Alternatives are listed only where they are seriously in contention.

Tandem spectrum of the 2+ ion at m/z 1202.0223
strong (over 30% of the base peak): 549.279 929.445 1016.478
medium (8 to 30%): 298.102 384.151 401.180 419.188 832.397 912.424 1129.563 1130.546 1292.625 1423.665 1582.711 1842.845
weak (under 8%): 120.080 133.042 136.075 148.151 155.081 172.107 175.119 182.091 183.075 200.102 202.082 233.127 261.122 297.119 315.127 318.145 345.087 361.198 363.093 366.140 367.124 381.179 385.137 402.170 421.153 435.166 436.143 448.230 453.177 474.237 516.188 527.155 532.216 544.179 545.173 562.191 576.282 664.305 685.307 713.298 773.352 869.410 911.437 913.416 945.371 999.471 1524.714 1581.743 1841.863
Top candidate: QADSC(+57.02)PYGTMYLSPPADTSWR (prob. 0.99)
Modifications: carbamidomethylation on C5; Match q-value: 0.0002; Neutral mass: 2402.030 Da; Order not fixed by the main ion series: Q1-A2, S4-C5, P6-Y7, P15-A16
Identified fragments: 929.445 (y8+), 1016.478 (y9+), 549.279 (y4+), 1292.625 (y11+), 1423.665 (y12+), 1129.563 (y10+), 832.397 (y7+), 912.424 (y8-NH3+), 384.151 (b4-H2O+), 298.102 (b3-NH3+), 1524.714 (y13+), 1581.743 (y14+), 233.127 (int PY-CO), 175.119 (y1+), 385.137 (b4-NH3+), 200.102 (b2+), 133.042 (imm C(cam)), 911.437 (y8-H2O+), 297.119 (b3-H2O+), 318.145 (int PYG), 1841.863 (y16+), 448.230 (y3+), 453.177 (int YGTM), 544.179 (b5-H2O+), 183.075 (b2-NH3+), 361.198 (y2+), 315.127 (b3+), 562.191 (b5+), 261.122 (int PY), 381.179 (int PPAD), 664.305 (y5+), 172.107 (a2+), 421.153 (int C(+57.02)PY), 136.075 (imm Y), 182.091 (b2-H2O+), 713.298 (int PYGTMY)

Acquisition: Proteolytic enzyme: trypsin. Data were collected on Orbitrap Fusion Lumos.